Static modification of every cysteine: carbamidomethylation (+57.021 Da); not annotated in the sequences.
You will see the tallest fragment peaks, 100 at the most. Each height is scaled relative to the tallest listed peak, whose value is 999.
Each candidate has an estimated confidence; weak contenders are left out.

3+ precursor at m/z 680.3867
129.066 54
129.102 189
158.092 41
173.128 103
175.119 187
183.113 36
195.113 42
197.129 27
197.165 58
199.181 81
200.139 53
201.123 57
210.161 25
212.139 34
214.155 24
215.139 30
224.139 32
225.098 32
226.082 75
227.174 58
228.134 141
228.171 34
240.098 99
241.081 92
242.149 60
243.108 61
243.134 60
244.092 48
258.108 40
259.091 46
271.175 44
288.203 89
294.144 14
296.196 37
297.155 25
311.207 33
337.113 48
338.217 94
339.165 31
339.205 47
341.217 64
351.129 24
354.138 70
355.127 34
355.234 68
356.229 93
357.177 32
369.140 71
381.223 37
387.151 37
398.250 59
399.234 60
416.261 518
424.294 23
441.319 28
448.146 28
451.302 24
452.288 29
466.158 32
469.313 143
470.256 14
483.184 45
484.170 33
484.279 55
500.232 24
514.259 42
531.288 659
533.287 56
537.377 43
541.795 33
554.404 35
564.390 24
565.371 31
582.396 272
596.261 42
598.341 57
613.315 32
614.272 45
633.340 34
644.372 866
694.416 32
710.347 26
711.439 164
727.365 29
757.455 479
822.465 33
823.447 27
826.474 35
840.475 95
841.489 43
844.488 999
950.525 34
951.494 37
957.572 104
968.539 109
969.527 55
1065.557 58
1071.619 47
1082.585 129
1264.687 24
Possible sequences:
  KVQLLEEQNLSLLDQLR | 0.99
PTMs: none
Monoisotopic mass: 2038.1423 Da
Protein: Cyclic AMP-responsive element-binding protein 3 (CREB3, O43889)
Protein positions: 195-211
Organism: Homo sapiens
Annotation:
y1-NH3	158.092
internal-LS-CO	173.128
y1	175.119
internal-LS-H2O	183.113
internal-LL-CO	199.181
internal-VQ-CO	200.139
internal-LS	201.123
b2-H2O	210.161
internal-QL-CO	214.155
internal-LE-CO	215.139
internal-LL	227.174
internal-VQ	228.134
b2	228.171
internal-EQ-H2O	240.098
internal-EE-H2O	241.081
internal-QL	242.149
internal-QN	243.108
internal-LE	243.134
internal-DQ	244.092
internal-EQ	258.108
internal-EE	259.091
y2-NH3	271.175
y2	288.203
b3-H2O	338.217
b3-NH3	339.205
internal-VQL	341.217
internal-QLL	355.234
b3	356.229
internal-LDQ	357.177
internal-EEQ-H2O	369.140
internal-EEQ	387.151
y3-H2O	398.250
y3-NH3	399.234
y3	416.261
a4	441.319
b4-H2O	451.302
b4-NH3	452.288
b4	469.313
internal-QLLE	484.279
internal-LEEQ	500.232
y4-NH3	514.259
y4	531.288
b9-NH3 2+	533.287
b9 2+	541.795
a5	554.404
b5-H2O	564.390
b5-NH3	565.371
b5	582.396
b10 2+	598.341
b11-NH3 2+	633.340
y5	644.372
b6-NH3	694.416
b6	711.439
y6	757.455
b7-H2O	822.465
b7-NH3	823.447
y7-H2O	826.474
b7	840.475
y7	844.488
b8-H2O	950.525
y8	957.572
b8	968.539
b9-NH3	1065.557
y9	1071.619
b9	1082.585
b11-H2O	1264.687

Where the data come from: organism=Homo sapiens. These are HCD spectra.